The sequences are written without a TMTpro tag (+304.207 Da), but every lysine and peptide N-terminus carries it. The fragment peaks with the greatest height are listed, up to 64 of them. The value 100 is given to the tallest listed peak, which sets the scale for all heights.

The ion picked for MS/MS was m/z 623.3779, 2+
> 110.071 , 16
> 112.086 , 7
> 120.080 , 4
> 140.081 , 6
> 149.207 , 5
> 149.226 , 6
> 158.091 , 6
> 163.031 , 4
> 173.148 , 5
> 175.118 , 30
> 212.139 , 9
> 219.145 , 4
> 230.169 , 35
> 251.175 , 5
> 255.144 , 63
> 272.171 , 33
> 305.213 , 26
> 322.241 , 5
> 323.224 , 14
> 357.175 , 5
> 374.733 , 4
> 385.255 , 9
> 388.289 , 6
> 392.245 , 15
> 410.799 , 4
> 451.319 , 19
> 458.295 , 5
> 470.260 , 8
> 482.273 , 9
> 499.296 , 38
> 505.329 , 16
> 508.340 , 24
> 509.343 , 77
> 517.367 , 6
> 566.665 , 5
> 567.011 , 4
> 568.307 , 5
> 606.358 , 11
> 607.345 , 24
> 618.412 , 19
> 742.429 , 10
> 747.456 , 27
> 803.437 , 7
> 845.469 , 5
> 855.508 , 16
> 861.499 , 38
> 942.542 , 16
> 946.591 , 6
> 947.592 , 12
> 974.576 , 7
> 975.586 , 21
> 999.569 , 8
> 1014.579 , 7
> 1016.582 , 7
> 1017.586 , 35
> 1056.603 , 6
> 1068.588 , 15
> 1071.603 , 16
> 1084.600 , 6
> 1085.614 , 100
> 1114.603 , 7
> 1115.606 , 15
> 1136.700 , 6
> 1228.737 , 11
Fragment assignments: 112.086 = immonium R-NH3 | 158.091 = y1-NH3 | 175.118 = y1 | 255.144 = y2-NH3 | 272.171 = y2 | 305.213 = cleaved tag | 357.175 = internal LEN | 385.255 = y3 | 392.245 = b1 | 470.260 = internal LLEN | 482.273 = y4-NH3 | 499.296 = y4 | 505.329 = b2 | 618.412 = b3 | 747.456 = b4 | 861.499 = b5 | 946.591 = a6 | 974.576 = b6
Proposed sequence: SLLENLPR (confident)
Formula: C49[13C]7H97N13[15N]2O16
Calculated monoisotopic mass: 1244.7413 Da
Precursor error: -0.1 ppm
Share of listed intensity explained: 36%
Backbone bonds with an ion: 7 of 7
Species: Mus musculus
Measured neutral mass: 1244.741 Da
Order taken from the database: none

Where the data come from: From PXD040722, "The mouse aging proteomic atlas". Sample from Mus musculus. Sample details: strain: C57BL/6J; genotype: wild type; mixed in run: ages 6, 15, 24 and 30 months. The sample was digested using trypsin. The instrument in this experiment was Orbitrap Fusion Lumos.